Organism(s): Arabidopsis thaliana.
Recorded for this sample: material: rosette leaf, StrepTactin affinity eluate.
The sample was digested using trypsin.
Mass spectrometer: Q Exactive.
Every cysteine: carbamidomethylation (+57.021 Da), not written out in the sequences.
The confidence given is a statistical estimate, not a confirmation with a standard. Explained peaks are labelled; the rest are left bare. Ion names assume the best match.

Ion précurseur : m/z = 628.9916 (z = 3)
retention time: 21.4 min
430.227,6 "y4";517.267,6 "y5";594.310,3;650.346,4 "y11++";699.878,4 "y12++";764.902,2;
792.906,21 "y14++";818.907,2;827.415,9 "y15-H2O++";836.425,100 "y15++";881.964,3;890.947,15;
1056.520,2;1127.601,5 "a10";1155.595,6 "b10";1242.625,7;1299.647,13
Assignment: NVSGEVIRWNNVSGPEK, 0.90
PTMs: none
Calculated monoisotopic mass: 1883.9490 Da
Error: +2.1 ppm
Explained intensity: 77%
Neutral mass: 1883.953 Da
Residues the ladder does not order: N1-V2, G4-E5, I7-N10, N11-V12, G14-K17